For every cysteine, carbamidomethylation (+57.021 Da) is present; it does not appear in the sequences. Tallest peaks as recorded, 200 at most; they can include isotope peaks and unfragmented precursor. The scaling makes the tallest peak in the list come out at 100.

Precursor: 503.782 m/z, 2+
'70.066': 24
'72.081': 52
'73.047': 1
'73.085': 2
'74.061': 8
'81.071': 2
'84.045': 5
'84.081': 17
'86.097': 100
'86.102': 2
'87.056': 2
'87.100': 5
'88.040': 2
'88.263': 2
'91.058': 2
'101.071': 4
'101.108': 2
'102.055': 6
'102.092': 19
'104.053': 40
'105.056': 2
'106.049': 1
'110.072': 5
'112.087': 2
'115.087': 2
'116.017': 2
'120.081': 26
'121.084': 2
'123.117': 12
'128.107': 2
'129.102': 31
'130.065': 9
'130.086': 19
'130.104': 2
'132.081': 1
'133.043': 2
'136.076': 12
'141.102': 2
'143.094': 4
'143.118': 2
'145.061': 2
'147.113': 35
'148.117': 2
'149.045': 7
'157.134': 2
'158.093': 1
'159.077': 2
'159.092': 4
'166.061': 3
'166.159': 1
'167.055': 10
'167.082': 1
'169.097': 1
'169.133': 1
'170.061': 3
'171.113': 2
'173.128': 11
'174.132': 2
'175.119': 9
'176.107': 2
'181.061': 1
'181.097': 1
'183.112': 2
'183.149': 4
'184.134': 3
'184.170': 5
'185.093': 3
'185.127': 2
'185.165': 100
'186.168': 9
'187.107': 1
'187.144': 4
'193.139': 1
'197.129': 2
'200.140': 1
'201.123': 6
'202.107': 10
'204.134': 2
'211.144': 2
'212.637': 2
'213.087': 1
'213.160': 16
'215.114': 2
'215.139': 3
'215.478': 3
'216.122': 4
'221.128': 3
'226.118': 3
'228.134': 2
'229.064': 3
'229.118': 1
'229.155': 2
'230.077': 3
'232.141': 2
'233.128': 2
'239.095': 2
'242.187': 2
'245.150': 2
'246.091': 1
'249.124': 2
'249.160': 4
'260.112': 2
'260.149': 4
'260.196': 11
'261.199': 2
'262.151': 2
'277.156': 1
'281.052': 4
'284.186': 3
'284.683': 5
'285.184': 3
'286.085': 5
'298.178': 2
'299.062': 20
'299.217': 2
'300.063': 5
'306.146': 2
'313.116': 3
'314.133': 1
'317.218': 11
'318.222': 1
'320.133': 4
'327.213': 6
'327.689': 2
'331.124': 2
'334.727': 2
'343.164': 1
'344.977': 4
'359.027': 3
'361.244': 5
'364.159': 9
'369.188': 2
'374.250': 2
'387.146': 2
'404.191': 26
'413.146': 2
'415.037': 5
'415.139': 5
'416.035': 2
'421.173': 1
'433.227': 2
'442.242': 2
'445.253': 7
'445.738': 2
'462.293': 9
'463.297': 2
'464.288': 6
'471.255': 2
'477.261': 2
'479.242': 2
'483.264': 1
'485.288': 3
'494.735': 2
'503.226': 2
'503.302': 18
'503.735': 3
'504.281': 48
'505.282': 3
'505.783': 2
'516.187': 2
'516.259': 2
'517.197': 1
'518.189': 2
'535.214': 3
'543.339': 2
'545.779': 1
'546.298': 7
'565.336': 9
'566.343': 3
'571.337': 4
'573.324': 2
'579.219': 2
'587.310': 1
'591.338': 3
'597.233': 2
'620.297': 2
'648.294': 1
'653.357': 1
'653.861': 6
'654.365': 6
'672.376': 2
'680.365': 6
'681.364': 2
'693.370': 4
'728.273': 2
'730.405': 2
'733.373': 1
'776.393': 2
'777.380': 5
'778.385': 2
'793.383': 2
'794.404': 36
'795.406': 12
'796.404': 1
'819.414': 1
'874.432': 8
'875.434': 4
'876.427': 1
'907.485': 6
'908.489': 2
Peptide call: VINDTFGLK
ID confidence: secure
Elemental formula: C46H75N11O14
Monoisotopic mass: 1005.5495 Da
Bonds covered: 8 of 8
Measured neutral mass: 1005.549 Da
Order taken from the database: none
What each peak is:
immonium L/I	86.097
a2	185.165
immonium V	72.081
y7	794.404
y1	147.113
y1-H2O	129.102
immonium F	120.081
y1-NH3	130.086
immonium K-NH3	84.081
b2	213.160
y7 M+1	795.406
y3	317.218
y2	260.196
a2 M+1	186.168
y5	565.336
immonium T	74.061
y4	464.288
y8	907.485
y6	680.365
immonium L/I M+1	87.100
y7-NH3	777.380
internal ND	230.077
internal NDT-H2O	313.116
internal TF-CO	221.128
y5 M+1	566.343
internal IN	228.134
internal TF	249.124
immonium V M+1	73.085
y1 M+1	148.117
immonium F M+1	121.084
immonium N	87.056
internal GL-CO	143.118
y2-H2O	242.187
y7-NH3 M+1	778.385
y8 M+1	908.489
y7-H2O	776.393
immonium D	88.040
y2 M+1	261.199
internal NDT	331.124
internal TFG	306.146
internal GL	171.113
y8-NH3++	445.738
immonium K	101.108
y6 M+1	681.364
internal DTFG	421.173
internal IN-CO	200.140
internal IND	343.164
y7 M+2	796.404
y3 M+1	318.222
Likely co-fragmented peptide: RAVPFTM(+15.99)FTGGVGR (3+), giving y1 175.119, y2 232.141, b3 327.213, y5 445.253, y6 546.298, b5 571.337, y7 693.370, b7 819.414

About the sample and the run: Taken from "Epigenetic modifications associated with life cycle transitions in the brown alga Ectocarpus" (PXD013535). Sampled organism(s): Ectocarpus siliculosus. Recorded for this sample: strain: Ec32; material: histones from isolated nuclei; extract: acid-extracted histones, SDS-PAGE gel band, protease digest. The protease here was trypsin. Setup: Q Exactive HF-X, HCD.